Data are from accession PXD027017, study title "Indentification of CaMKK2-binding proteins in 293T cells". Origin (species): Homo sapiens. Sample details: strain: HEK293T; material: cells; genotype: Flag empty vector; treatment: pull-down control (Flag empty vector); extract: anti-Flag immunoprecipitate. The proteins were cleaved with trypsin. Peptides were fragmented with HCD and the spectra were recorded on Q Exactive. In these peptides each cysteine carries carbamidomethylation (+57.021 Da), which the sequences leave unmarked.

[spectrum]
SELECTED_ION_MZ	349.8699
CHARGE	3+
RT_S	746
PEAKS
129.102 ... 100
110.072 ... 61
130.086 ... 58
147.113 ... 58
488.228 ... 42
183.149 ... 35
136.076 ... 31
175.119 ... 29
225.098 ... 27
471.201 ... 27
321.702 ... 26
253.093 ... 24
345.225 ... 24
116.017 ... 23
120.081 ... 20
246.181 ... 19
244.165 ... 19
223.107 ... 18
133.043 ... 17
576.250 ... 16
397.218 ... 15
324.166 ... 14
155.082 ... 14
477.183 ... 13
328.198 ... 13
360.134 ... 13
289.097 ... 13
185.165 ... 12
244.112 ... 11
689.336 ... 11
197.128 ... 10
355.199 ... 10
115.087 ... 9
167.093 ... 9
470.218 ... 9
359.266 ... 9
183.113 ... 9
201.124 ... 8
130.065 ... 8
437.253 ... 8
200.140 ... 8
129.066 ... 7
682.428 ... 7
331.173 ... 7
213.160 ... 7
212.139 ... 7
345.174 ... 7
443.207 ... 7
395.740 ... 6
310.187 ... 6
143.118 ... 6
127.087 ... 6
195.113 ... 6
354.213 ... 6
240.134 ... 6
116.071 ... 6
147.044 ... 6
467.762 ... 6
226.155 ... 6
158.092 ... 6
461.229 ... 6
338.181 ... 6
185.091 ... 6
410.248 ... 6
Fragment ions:
ion	m/z
y1+	147.113
y2+	246.181
y3+	359.266
y6+	682.428
y7++	410.248
y8++	467.762
b6+	689.336
b6++	345.174
y1-H2O+	129.102
y1-NH3+	130.086
a2+	201.124
a3+	338.181
int SHV	324.166
int SHVL	437.253
int HSHV	461.229
int DHSH	477.183
imm. H	110.072
Best candidate: IDHSHVLVK, confident
Mods: none
Formula: C47H78N14O13
Calculated mass: 1046.5873 Da
Explained intensity: 38%
Cleavages seen: 6 of 8
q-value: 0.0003
Organism: Homo sapiens
Neutral mass: 1046.588 Da
Residues the ladder does not order: S4-V6